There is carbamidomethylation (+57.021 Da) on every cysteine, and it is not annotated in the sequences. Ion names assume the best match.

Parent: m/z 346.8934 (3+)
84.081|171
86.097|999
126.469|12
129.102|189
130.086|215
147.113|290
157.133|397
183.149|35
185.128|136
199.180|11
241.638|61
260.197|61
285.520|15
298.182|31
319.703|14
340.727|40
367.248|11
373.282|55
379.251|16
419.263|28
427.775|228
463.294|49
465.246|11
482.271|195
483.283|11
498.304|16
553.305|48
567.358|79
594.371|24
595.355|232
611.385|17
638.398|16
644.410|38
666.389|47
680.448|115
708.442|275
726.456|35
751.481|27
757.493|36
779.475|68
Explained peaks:
  147.113 y(1)
  260.197 y(2)
  373.282 y(3)
  644.410 y(5)
  757.493 y(6)
  379.251 y(6)^2
  427.775 y(7)^2
  285.520 y(7)^3
  463.294 y(8)^2
  185.128 b(2)
  666.389 b(6)
  779.475 b(7)
  129.102 y(1)-H2O
  130.086 y(1)-NH3
  419.263 y(7)-NH3^2
  157.133 a(2)
  638.398 a(6)
  751.481 a(7)
  482.271 internal PIRD
  498.304 internal IRDI
  595.355 internal PIRDI
  708.442 internal PIRDIL
  84.081 immonium K-NH3
  86.097 immonium L/I
Best match: LAPIRDILK (99%)
PTMs: none
Calculated mass: 1037.6597 Da
Precursor mass error: -1.3 ppm
Cleavages seen: 7 of 8
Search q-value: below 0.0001
Protein: Pentafunctional AROM polypeptide (SMACR_02366, A0A8S8ZL03)
Protein's organism: Sordaria macrospora
Precursor neutral mass: 1037.658 Da
Residues whose order the peaks leave open: R5-D6

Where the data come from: The biological material was derived from Sordaria macrospora. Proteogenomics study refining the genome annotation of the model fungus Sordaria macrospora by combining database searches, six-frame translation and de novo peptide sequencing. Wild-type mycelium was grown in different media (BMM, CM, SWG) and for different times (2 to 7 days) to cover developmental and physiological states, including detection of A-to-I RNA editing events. Sample conditions: strain: R19027 (wild type); genotype: wild type; genome: PRJNA391581; material: mycelium; time: 7 days; medium: BMM liquid medium; method: trypsin digestion, pH 8. The proteins were cleaved with trypsin.